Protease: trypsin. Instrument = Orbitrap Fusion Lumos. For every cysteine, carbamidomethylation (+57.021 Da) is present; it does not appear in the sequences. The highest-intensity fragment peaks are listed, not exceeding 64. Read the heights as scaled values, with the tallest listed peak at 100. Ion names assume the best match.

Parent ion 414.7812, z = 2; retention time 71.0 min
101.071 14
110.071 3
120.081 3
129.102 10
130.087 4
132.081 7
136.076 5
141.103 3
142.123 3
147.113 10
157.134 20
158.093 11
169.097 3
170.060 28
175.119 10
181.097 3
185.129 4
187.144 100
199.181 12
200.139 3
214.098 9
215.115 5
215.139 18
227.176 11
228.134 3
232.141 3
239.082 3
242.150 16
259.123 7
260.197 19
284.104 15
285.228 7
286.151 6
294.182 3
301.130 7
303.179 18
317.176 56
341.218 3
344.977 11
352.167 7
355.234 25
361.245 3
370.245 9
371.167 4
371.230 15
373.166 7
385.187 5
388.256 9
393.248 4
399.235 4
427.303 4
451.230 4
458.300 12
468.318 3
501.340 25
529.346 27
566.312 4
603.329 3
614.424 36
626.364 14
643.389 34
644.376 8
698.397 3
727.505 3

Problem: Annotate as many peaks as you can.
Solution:
m/z 147.113: y(1) +K
m/z 260.197: y(2) +L
m/z 388.256: y(3) +Q
m/z 501.340: y(4) +L
m/z 614.424: y(5) +I
m/z 727.505: y(6) +L
m/z 215.139: b(2) +TL
m/z 129.102: y(1)-H2O
m/z 130.087: y(1)-NH3
m/z 370.245: y(3)-H2O
m/z 371.230: y(3)-NH3
m/z 187.144: a(2)
m/z 355.234: ILQ internal
m/z 468.318: LILQ internal
m/z 101.071: imm Q

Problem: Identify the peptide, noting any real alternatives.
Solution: TLILQLK (99%)

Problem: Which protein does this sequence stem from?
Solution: Abnormal spindle-like microcephaly-associated protein ASH domain-containing protein (g.28396, A0A1B6GRW2, Cuerna arida), residues 1257 to 1263 (other genes whose proteins hold it: 1).

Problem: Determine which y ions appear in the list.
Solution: y1, y2, y3, y4, y5 and y6.